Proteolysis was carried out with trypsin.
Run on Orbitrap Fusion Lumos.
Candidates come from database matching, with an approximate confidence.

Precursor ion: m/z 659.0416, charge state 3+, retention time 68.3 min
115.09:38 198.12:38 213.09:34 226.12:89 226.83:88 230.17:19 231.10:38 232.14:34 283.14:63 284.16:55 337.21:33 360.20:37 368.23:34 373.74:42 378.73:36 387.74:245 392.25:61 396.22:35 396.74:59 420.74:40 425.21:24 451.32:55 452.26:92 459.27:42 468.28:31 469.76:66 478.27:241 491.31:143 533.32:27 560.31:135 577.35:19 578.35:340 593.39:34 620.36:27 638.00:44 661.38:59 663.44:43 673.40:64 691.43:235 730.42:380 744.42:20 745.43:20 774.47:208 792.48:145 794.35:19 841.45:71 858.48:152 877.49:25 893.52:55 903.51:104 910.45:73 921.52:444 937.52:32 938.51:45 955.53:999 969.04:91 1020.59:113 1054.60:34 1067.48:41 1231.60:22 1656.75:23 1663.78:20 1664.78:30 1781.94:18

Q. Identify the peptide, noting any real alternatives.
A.
1. [TMTpro]-SVSLTEVPQGLTVQGR: 0.99

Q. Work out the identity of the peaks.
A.
mz,ion
198.12,int(PQ-CO)
213.09,int(TE-H2O)
226.12,int(PQ)
231.10,int(TE)
232.14,y2
283.14,int(PQG)
360.20,y3
392.25,b1
396.22,int(PQGL)
420.74,y8-H2O++
459.27,y4
469.76,y9-NH3++
478.27,y9++
491.31,b2
560.31,y5
578.35,b3
663.44,a4
673.40,y6
691.43,b4
730.42,y7
774.47,b5-H2O
792.48,b5
841.45,y8-NH3
858.48,y8
893.52,a6
903.51,b6-H2O
921.52,b6
937.52,y9-H2O
938.51,y9-NH3
955.53,y9
1020.59,b7
1054.60,y10

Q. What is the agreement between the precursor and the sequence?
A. Error -2.1 ppm vs. calculated m/z 659.0430.

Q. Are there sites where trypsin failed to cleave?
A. No, none.

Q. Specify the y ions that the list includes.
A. y2, y3, y4, y5, y6, y7, y8, y9 and y10.

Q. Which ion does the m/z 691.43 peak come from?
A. m/z 691.43 = b4; the first 4 residues (SVSL), charge 1+.